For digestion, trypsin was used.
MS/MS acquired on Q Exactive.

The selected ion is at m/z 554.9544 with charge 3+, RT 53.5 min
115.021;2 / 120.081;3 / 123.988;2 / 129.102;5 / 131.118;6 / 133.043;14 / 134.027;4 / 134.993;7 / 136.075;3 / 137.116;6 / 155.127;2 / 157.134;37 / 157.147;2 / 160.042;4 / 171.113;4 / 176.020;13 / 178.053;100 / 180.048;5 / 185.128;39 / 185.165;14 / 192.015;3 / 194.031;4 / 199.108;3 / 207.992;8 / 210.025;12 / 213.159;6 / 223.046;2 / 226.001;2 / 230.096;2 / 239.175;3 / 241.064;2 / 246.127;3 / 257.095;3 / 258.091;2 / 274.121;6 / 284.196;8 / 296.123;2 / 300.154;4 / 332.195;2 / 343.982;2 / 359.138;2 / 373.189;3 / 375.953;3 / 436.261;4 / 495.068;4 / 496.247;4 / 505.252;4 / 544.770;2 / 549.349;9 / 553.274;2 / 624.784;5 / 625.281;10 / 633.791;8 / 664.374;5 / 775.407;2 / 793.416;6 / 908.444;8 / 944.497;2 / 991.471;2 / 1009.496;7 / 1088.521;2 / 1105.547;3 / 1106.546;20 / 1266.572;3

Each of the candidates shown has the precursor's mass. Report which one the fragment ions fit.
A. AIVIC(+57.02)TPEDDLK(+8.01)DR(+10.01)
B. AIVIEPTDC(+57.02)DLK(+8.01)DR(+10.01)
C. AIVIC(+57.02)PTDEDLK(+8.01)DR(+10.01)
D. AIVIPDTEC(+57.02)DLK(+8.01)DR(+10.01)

Choice C, AIVIC(+57.02)PTDEDLK(+8.01)DR(+10.01). b and y ion matches: 10 for A, 8 for B, 13 for C and 8 for D.

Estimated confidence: secure, 99%
Fragment matches:
* 300.154 = y_2
* 436.261 = y_3
* 549.349 = y_4
* 664.374 = y_5
* 793.416 = y_6
* 908.444 = y_7
* 1009.496 = y_8
* 505.252 = y_8^2
* 1106.546 = y_9
* 1266.572 = y_10
* 633.791 = y_10^2
* 185.128 = b_2
* 284.196 = b_3
* 775.407 = y_6-H2O
* 991.471 = y_8-H2O
* 496.247 = y_8-H2O^2
* 544.770 = y_9-H2O^2
* 624.784 = y_10-H2O^2
* 625.281 = y_10-NH3^2
* 157.134 = a_2
* 359.138 = int C(+57.02)PT
* 373.189 = int VIC(+57.02)
* 133.043 = immonium C(cam)